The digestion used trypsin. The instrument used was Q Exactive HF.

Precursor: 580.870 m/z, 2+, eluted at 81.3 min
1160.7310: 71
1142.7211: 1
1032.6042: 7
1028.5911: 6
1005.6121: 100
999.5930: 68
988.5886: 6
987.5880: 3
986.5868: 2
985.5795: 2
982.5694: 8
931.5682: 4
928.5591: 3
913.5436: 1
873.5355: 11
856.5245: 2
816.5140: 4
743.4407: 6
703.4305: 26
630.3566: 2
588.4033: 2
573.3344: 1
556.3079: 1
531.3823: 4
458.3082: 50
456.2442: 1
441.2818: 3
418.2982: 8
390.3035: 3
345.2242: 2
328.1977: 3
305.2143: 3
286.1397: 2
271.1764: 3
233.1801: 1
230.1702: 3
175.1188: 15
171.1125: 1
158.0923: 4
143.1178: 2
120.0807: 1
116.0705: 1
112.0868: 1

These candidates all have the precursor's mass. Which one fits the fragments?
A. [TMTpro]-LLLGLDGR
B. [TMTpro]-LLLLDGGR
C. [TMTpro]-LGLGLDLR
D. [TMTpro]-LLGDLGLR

Answer: D

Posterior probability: 99%
Annotation:
m/z 1160.7310: precursor
m/z 458.3082: y4
m/z 703.4305: b4
m/z 175.1188: y1
m/z 873.5355: b6
m/z 418.2982: b1
m/z 743.4407: y7
m/z 158.0923: y1-NH3
m/z 531.3823: b2
m/z 816.5140: b5
m/z 441.2818: y4-NH3
m/z 328.1977: y3-NH3
m/z 305.2143: cleaved tag
m/z 390.3035: a1
m/z 271.1764: y2-NH3
m/z 630.3566: y6
m/z 345.2242: y3
m/z 588.4033: b3
m/z 286.1397: internal LGD
m/z 112.0868: imm R-NH3
m/z 556.3079: y5-NH3
m/z 573.3344: y5